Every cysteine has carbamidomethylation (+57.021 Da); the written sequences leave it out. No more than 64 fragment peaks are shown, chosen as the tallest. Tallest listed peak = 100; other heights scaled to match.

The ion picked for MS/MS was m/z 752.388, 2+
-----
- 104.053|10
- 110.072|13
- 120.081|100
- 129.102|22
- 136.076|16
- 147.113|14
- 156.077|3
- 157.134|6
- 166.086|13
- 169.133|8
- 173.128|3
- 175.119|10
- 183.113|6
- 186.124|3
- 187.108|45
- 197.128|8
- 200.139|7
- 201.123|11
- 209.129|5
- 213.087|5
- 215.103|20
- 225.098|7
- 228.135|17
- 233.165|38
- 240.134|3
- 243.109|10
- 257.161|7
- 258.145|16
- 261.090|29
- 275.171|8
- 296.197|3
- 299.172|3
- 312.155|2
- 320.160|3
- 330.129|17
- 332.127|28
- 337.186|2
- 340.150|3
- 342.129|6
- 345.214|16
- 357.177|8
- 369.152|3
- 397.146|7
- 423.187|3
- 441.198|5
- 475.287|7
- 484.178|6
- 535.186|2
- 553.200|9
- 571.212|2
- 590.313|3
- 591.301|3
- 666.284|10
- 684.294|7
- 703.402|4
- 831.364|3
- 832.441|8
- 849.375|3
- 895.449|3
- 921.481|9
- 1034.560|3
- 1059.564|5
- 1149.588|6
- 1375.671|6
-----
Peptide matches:
- MEALNIELDTVQK 0.99
PTMs: none; Elemental formula: C64H110N16O23S; Bonds covered: 9 of 12; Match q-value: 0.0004; Source protein: Golgin IMH1 (IMH1, Q06704); Location: 160-172; Organism: Saccharomyces cerevisiae; Neutral mass: 1502.761 Da
Ions assigned:
-----
- 104.053|10 immonium M
- 110.072|13 ?
- 120.081|100 ?
- 129.102|22 y1-18
- 136.076|16 ?
- 147.113|14 y1
- 156.077|3 ?
- 157.134|6 ?
- 166.086|13 ?
- 169.133|8 ?
- 173.128|3 ?
- 175.119|10 ?
- 183.113|6 ?
- 186.124|3 ?
- 187.108|45 ?
- 197.128|8 ?
- 200.139|7 ?
- 201.123|11 ?
- 209.129|5 ?
- 213.087|5 ?
- 215.103|20 ?
- 225.098|7 ?
- 228.135|17 ?
- 233.165|38 ?
- 240.134|3 ?
- 243.109|10 ?
- 257.161|7 y2-18
- 258.145|16 y2-17
- 261.090|29 b2
- 275.171|8 y2
- 296.197|3 ?
- 299.172|3 ?
- 312.155|2 ?
- 320.160|3 ?
- 330.129|17 ?
- 332.127|28 b3
- 337.186|2 ?
- 340.150|3 ?
- 342.129|6 ?
- 345.214|16 ?
- 357.177|8 ?
- 369.152|3 ?
- 397.146|7 ?
- 423.187|3 ?
- 441.198|5 ?
- 475.287|7 y4
- 484.178|6 ?
- 535.186|2 ?
- 553.200|9 ?
- 571.212|2 ?
- 590.313|3 y5
- 591.301|3 ?
- 666.284|10 ?
- 684.294|7 ?
- 703.402|4 y6
- 831.364|3 ?
- 832.441|8 y7
- 849.375|3 ?
- 895.449|3 ?
- 921.481|9 ?
- 1034.560|3 ?
- 1059.564|5 y9
- 1149.588|6 ?
- 1375.671|6 ?
-----

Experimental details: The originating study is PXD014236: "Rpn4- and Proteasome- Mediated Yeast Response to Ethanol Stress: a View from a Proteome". The specimen is from Saccharomyces cerevisiae. Baker's yeast strains (wild type, RPN4 deletion, and reduced-proteasome PRE1 promoter mutant) were exposed briefly to ethanol. The proteomes were compared to see how the ubiquitin-proteasome system and Rpn4 shape the ethanol stress response. Sample details: medium: YPD. Proteins were proteolysed with trypsin. Instrument | Q Exactive HF.